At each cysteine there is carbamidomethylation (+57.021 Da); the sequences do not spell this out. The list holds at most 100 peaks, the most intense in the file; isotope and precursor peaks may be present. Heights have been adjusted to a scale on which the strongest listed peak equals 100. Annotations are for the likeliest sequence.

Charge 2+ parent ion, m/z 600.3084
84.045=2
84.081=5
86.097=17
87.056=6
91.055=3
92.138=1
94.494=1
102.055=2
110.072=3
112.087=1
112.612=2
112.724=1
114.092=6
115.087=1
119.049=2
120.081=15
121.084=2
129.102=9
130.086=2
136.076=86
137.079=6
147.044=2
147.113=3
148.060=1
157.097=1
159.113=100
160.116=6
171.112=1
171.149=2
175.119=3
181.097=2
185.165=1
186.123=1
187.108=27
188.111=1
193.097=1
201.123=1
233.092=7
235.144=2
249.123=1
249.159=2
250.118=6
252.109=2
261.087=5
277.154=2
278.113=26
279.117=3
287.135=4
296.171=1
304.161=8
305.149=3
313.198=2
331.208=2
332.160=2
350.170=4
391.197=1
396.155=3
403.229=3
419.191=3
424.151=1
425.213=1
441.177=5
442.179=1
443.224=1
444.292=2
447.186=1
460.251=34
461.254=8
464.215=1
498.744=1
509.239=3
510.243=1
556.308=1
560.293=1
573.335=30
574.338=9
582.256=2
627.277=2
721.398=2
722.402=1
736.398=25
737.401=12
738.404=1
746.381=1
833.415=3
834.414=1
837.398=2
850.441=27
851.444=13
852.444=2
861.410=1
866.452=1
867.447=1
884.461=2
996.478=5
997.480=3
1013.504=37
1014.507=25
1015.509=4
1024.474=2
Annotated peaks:
148.060 y1 +E
304.161 y2 +R
403.229 y3 +V
460.251 y4 +G
573.335 y5 +L
736.398 y6 +Y
850.441 y7 +N
1013.504 y8 +Y
187.108 b2 +SV
350.170 b3 +Y
464.215 b4 +N
627.277 b5 +Y
287.135 y2-NH3
443.224 y4-NH3
556.308 y5-NH3
833.415 y7-NH3
996.478 y8-NH3
498.744 y8-NH3++
332.160 b3-H2O
447.186 b4-NH3
159.113 a2
129.102 internal-GV-CO
157.097 internal-GV
171.112 internal-LG
249.159 internal-YL-CO
250.118 internal-YN-CO
277.154 internal-YL
278.113 internal-YN
313.198 internal-GVR
391.197 internal-NYL
441.177 internal-YNY
84.045 imm. E-H2O
86.097 imm. L/I
87.056 imm. N
102.055 imm. E
112.087 imm. R-NH3
136.076 imm. Y
137.079 imm. Y iso1
160.116 a2 iso1
188.111 b2 iso1
279.117 internal-YN iso1
442.179 internal-YNY iso1
461.254 y4 iso1
574.338 y5 iso1
737.401 y6 iso1
738.404 y6 iso2
834.414 y7-NH3 iso1
851.444 y7 iso1
852.444 y7 iso2
997.480 y8-NH3 iso1
1014.507 y8 iso1
1015.509 y8 iso2
What it could be:
1. SVYNYLGVRE (0.99)
Elemental formula: C54H82N14O17 | Theoretical neutral mass: 1198.5982 Da | Precursor mass error: +3.3 ppm | Share of listed intensity explained: 84% | Source protein: Pyruvate flavodoxin/ferredoxin oxidoreductase domain protein (Cthe_2392, A3DI15) | Residues: 385-394 | Organism: Acetivibrio thermocellus | Measured neutral mass: 1198.602 Da | Order taken from the database: S1-V2

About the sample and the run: Cells separated from substrate by centrifugation, bead-beating lysis, SDS-PAGE with each lane cut into 16 slices, in-gel trypsin digestion, C18 desalting; nanoLC-MS/MS on Q Exactive, 90 min gradient, data-dependent top-10, label-free quantification. Recorded for this sample: organism: SEM1b microbial consortium (Ruminiclostridium thermocellum, Coprothermobacter proteolyticus, Methanothermobacter thermautotrophicus and others); material: cells from culture; medium: spruce cellulose medium; time: 23 h. Enzyme used for proteolysis: trypsin. How were the spectra acquired? On Q Exactive, using HCD.